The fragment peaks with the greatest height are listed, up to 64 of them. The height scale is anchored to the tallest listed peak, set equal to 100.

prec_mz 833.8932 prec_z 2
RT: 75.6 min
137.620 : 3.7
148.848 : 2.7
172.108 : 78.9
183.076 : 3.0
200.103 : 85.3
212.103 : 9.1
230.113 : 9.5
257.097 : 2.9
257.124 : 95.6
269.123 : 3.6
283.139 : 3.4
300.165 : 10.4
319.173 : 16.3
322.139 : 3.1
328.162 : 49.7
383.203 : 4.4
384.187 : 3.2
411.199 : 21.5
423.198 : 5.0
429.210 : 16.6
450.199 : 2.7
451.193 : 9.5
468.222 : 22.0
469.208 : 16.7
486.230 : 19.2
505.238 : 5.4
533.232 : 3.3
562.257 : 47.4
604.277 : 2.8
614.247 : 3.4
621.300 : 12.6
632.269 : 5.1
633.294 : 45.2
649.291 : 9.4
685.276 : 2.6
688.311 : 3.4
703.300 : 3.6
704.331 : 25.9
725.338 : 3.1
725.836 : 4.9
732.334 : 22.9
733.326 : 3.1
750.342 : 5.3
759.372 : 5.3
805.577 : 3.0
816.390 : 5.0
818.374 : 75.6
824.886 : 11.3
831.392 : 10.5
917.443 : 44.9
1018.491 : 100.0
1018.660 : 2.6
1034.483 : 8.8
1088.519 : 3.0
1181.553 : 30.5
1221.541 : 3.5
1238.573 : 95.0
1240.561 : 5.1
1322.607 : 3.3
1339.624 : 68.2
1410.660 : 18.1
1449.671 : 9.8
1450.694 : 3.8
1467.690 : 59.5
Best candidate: [+57.0215]-AAGATGYTVNAAGGEGSR
Estimated confidence: likely, 70%
Ion assignments: 172.108: a2+, 200.103: b2+, 212.103: internal-GAT-H2O, 230.113: internal-GAT, 257.124: b3+, 300.165: a4+, 319.173: y3+, 322.139: internal-TGY, 328.162: b4+, 411.199: b5-H2O+, 429.210: b5+, 468.222: b6-H2O+, 486.230: b6+, 505.238: y5+, 562.257: y6+, 621.300: a7+, 633.294: y7+, 649.291: b7+, 704.331: y8+, 725.338: y16-H2O++, 725.836: y16-NH3++, 732.334: b8-H2O+, 750.342: b8+, 818.374: y9+, 824.886: parent-H2O++, 831.392: b9-H2O+, 917.443: y10+, 1018.491: y11+, 1034.483: b11+, 1181.553: y12+, 1221.541: y13-NH3+, 1238.573: y13+, 1322.607: y14-NH3+, 1339.624: y14+, 1410.660: y15+, 1449.671: y16-H2O+, 1467.690: y16+

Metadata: Enzyme: trypsin. The spectra come from Q Exactive, and fragmentation was by HCD.